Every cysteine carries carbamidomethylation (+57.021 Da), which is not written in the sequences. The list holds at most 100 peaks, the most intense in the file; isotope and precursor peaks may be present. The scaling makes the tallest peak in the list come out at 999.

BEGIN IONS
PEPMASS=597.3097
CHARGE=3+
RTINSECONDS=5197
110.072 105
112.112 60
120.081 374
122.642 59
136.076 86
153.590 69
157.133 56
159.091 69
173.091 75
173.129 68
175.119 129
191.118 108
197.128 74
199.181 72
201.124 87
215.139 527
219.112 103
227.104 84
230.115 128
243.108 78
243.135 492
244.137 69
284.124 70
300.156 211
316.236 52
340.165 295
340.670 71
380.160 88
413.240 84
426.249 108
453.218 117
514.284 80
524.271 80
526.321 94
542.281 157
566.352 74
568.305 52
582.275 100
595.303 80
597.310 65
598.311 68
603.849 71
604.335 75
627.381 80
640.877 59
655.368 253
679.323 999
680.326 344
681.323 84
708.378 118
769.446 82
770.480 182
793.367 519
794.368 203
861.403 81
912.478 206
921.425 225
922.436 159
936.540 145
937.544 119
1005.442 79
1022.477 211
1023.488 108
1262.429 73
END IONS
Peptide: LELADLLTQNPEMFR
Match confidence: 99%
Close rivals: none in contention
Calculated monoisotopic mass: 1788.9080 Da | Precursor mass error: -0.4 ppm | Matched intensity: 65% | Source protein: Ubiquitin/ISG15-conjugating enzyme E2 L6 (Ube2l6, Q9QZU9) | Order not fixed by the main ion series: L1-E2, L3-D5, E12-F14
Peak identities:
mz,ion
120.081,imm(F)
175.119,y1
215.139,a2
227.104,int PE
230.115,int TQ
243.108,int QN
243.135,b2
244.137,b2 isotope
300.156,int LAD
340.165,y5++
340.670,y5++ isotope
413.240,int LADL
524.271,b5-H2O
542.281,b5
582.275,y4
597.310,prec+++
655.368,b6
679.323,y5
680.326,y5 isotope
681.323,y5 2nd isotope
793.367,y6
794.368,y6 isotope
921.425,y7
922.436,y7 isotope
1005.442,y8-NH3
1022.477,y8
1023.488,y8 isotope

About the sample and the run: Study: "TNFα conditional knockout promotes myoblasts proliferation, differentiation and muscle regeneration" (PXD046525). This sample is of Mus musculus origin. The sample: material: primary myoblasts; genotype: floxed control (Tnf flox); time: 2 days differentiation; extract: cytoplasmic protein fraction. Digestion was done with trypsin. Fragmentation by HCD; spectra measured on Orbitrap Exploris 480.